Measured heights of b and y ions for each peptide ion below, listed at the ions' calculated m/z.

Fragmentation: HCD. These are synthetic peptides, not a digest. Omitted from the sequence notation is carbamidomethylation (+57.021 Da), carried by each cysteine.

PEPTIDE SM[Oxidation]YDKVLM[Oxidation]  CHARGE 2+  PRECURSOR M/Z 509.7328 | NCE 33
166.053 95.0 y_1
235.075 63.0 b_2
279.137 48.0 y_2
378.206 7.0 y_3
392.699 2.0 y_6(2+)
398.138 6.0 b_3
466.217 4.0 y_7(2+)
513.165 8.0 b_4
621.328 39.0 y_5
641.260 8.0 b_5
740.328 20.0 b_6
784.391 100.0 y_6
853.412 8.0 b_7
931.426 2.0 y_7

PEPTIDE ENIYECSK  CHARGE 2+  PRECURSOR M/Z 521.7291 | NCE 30
147.113 4.0 y_1
234.145 9.0 y_2
244.093 27.0 b_2
343.644 4.0 y_5(2+)
357.177 3.0 b_3
394.175 31.0 y_3
400.186 3.0 y_6(2+)
457.208 16.0 y_7(2+)
523.218 56.0 y_4
686.281 100.0 y_5
799.365 27.0 y_6
913.408 3.0 y_7

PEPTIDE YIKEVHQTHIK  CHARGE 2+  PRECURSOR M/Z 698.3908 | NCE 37
147.113 48.0 y_1
260.197 45.0 y_2
277.155 37.0 b_2
397.256 45.0 y_3
498.303 55.0 y_4
534.292 54.0 b_4
560.317 78.0 y_9(2+)
626.362 39.0 y_5
763.421 100.0 y_6
862.489 48.0 y_7
991.532 82.0 y_8
999.526 17.0 b_8
1119.627 79.0 y_9

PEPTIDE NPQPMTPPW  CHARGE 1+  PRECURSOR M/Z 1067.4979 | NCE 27
302.150 9.0 y_2
340.162 20.0 b_3
399.203 100.0 y_3
500.250 9.0 y_4
568.255 8.0 b_5
669.302 39.0 b_6
728.344 34.0 y_6
856.402 4.0 y_7
953.455 7.0 y_8

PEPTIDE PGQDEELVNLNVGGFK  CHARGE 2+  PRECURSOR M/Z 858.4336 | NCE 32
147.113 20.0 y_1
155.081 15.0 b_2
283.140 60.0 b_3
294.181 15.0 y_2
351.203 22.0 y_3
398.167 86.0 b_4
408.224 87.0 y_4
507.293 43.0 y_5
527.210 24.0 b_5
621.336 57.0 y_6
656.252 34.0 b_6
734.420 38.0 y_7
769.336 37.0 b_7
848.462 100.0 y_8
868.405 26.0 b_8
947.531 80.0 y_9
982.448 17.0 b_9
1060.615 62.0 y_10
1095.532 12.0 b_10
1189.658 42.0 y_11
1209.575 6.0 b_11
1308.643 5.0 b_12
1318.700 31.0 y_12
1433.727 27.0 y_13
1561.786 2.0 y_14
1618.807 12.0 y_15

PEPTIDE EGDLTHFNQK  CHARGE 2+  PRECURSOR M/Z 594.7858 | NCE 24
147.113 44.0 y_1
275.171 14.0 y_2
302.098 43.0 b_3
389.214 29.0 y_3
444.240 56.0 y_7(2+)
501.754 36.0 y_8(2+)
530.265 100.0 y_9(2+)
536.283 58.0 y_4
653.289 26.0 b_6
673.342 86.0 y_5
774.389 80.0 y_6
800.357 11.0 b_7
887.473 17.0 y_7
914.400 17.0 b_8
1002.500 11.0 y_8
1042.459 52.0 b_9

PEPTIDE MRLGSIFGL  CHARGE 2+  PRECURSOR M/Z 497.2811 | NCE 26
132.102 34.0 y_1
189.123 72.0 y_2
288.149 2.0 b_2
329.689 2.0 b_6(2+)
336.192 26.0 y_3
403.223 2.0 b_7(2+)
431.734 3.0 b_8(2+)
458.254 3.0 b_4
545.286 9.0 b_5
658.370 72.0 b_6
706.413 2.0 y_7
805.439 100.0 b_7
862.460 56.0 b_8

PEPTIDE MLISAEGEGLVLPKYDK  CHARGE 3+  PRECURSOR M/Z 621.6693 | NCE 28
147.113 7.0 y_1
245.132 92.0 b_2
262.140 7.0 y_2
325.679 2.0 y_5(2+)
358.216 11.0 b_3
382.221 1.0 y_6(2+)
425.203 9.0 y_3
431.755 1.0 y_7(2+)
445.248 3.0 b_4
516.808 3.0 y_9(2+)
553.298 4.0 y_4
581.329 2.0 y_10(2+)
609.840 17.0 y_11(2+)
650.351 71.0 y_5
674.361 19.0 y_12(2+)
709.880 34.0 y_13(2+)
753.396 100.0 y_14(2+)
763.435 38.0 y_6
801.434 6.0 b_15(2+)
809.938 80.0 y_15(2+)
862.503 28.0 y_7
866.480 14.0 y_16(2+)
888.413 3.0 b_9
975.587 5.0 y_8
1001.497 2.0 b_10
1032.609 24.0 y_9
1161.651 5.0 y_10
1218.673 16.0 y_11
1347.715 4.0 y_12
1418.753 2.0 y_13
1505.785 2.0 y_14